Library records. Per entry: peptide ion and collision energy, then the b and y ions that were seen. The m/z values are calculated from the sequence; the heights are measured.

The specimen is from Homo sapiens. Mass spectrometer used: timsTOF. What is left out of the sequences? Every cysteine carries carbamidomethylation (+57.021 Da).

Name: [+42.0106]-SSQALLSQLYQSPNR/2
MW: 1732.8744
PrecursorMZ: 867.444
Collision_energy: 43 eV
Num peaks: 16
217.082 999 b2
345.140 303 b3
386.215 164 y3
416.178 557 b4
473.247 581 y4
529.262 745 b5
601.305 696 y5
642.346 418 b6
729.378 279 b7
764.369 524 y6
877.453 679 y7
970.520 270 b9
1005.511 74 y8
1092.543 82 y9
1205.627 221 y10
1318.711 237 y11

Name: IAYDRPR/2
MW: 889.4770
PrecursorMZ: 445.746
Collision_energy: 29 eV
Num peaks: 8
272.172 290 y2
428.273 999 y3
463.219 266 b4
543.300 384 y4
619.320 698 b5
706.363 349 y5
716.373 455 b6
777.400 372 y6

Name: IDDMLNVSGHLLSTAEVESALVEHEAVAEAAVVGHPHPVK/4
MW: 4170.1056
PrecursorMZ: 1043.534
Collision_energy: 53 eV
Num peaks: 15
343.234 685 y3
344.145 719 b3
480.293 528 y4
577.346 965 y5
771.426 786 y7
801.381 999 b7
805.936 954 y16²⁺
870.494 696 y8
874.466 808 y17²⁺
938.987 674 y18²⁺
969.563 270 y9
1045.063 258 y20²⁺
1082.494 517 b10
1240.680 662 y12
1488.775 539 y29²⁺

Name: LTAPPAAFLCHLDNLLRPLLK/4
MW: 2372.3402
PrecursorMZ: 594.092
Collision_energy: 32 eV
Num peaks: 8
483.827 847 y8²⁺
597.882 754 y10²⁺
626.435 491 y5
739.519 813 y6
947.540 804 y16²⁺
952.514 449 b17²⁺
966.646 821 y8
996.067 999 y17²⁺

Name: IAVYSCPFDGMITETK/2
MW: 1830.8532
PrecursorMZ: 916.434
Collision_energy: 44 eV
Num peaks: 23
185.128 212 b2
248.160 71 y2
284.197 422 b3
377.203 212 y3
447.260 168 b4
478.251 690 y4
534.292 195 b5
591.335 232 y5
694.323 375 b6
722.375 170 y6
779.397 675 y7
894.424 121 y8
938.444 177 b8
1041.492 181 y9
1053.471 141 b9
1110.492 107 b10
1138.545 999 y10
1241.533 96 b11
1298.576 100 y11
1354.617 20 b12
1385.608 136 y12
1548.671 67 y13
1647.739 67 y14

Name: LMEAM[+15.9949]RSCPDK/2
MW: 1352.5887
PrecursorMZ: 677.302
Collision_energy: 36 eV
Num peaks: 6
245.132 591 b2
374.174 428 b3
606.255 999 y5
980.429 510 y8
1109.471 347 y9
1207.490 775 b10

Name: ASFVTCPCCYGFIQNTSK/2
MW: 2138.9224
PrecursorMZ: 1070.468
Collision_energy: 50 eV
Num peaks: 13
306.145 439 b3
405.213 235 b4
449.235 463 y4
506.261 999 b5
577.294 690 y5
666.292 528 b6
690.378 641 y6
894.468 284 y8
1057.531 300 y9
1083.406 471 b9
1377.593 195 y11
1474.645 260 y12
1634.676 317 y13

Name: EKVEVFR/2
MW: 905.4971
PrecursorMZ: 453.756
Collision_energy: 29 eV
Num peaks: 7
322.187 190 y2
357.213 413 b3
421.256 375 y3
486.256 170 b4
550.298 850 y4
649.367 999 y5
777.462 155 y6